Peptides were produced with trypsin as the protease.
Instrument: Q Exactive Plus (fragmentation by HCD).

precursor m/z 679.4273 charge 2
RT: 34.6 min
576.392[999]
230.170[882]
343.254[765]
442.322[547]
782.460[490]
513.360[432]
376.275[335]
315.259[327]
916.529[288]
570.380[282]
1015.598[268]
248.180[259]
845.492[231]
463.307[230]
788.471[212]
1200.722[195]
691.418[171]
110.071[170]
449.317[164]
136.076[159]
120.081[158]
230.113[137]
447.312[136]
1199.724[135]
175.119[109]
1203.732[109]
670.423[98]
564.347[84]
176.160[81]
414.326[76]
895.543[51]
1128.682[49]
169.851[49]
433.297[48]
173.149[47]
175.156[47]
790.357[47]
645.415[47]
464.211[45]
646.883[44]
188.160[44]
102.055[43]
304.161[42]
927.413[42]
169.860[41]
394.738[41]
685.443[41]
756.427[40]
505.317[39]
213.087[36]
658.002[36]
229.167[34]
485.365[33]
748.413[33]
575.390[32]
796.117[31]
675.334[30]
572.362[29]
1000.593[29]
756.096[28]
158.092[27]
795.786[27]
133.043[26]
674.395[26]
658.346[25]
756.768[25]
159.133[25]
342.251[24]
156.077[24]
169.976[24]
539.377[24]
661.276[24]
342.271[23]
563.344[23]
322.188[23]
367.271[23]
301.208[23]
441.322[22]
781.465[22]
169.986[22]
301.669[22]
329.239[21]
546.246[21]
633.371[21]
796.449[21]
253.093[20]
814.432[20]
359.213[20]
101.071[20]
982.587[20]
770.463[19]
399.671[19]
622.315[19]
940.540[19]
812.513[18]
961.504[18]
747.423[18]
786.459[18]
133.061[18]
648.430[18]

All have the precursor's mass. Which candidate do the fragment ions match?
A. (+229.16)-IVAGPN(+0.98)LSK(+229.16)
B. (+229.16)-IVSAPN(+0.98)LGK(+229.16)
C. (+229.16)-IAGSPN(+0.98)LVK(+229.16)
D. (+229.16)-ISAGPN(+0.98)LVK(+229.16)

Answer: A
The matched b and y ions number 15 for A, 7 for B, 4 for C and 4 for D.

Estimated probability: 0.99
Peak assignments: 213.087 int(PN(+0.98)) | 230.170 cleaved tag | 315.259 a1 | 343.254 b1 | 376.275 y1 | 394.738 y5²⁺ | 414.326 a2 | 442.322 b2 | 463.307 y2 | 485.365 a3 | 513.360 b3 | 570.380 b4 | 576.392 y3 | 670.423 precursor-H2O²⁺ | 674.395 y4-NH3 | 691.418 y4 | 770.463 y5-H2O | 782.460 b6 | 788.471 y5 | 845.492 y6 | 895.543 b7 | 916.529 y7 | 1015.598 y8